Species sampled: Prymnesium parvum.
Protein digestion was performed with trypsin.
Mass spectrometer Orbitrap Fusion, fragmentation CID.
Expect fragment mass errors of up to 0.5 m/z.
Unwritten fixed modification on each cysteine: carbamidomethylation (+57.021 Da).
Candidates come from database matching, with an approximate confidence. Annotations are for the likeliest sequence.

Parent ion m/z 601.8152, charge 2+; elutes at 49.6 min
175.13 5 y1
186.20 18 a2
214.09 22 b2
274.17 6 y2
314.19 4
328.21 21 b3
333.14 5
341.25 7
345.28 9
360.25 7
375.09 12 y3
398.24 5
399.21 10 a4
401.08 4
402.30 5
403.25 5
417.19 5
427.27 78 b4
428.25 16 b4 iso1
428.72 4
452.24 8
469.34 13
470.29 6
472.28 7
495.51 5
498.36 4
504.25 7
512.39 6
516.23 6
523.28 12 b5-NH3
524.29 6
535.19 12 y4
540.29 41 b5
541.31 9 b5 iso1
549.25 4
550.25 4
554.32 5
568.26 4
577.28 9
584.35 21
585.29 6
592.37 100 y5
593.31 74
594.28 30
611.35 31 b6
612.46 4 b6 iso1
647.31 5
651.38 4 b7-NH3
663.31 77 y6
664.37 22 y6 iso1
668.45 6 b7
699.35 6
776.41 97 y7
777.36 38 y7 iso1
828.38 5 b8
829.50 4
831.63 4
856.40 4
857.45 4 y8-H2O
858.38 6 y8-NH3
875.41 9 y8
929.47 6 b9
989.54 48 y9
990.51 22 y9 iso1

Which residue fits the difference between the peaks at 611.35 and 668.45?
Delta = 57.10; match: glycine (G) (residue mass 57.02).

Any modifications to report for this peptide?
No.

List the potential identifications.
NVNVIAGCTVR
Confidence: confident, 99%
Other candidates: none in contention

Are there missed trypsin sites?
No site was missed.

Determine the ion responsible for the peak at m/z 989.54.
mz=989.54; ion=y9; description=the last 9 residues (NVIAGCTVR), charge 1+

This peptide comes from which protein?
ShK domain-containing protein (AB1Y20_021899, A0AB34JGU2), residues 463 to 473.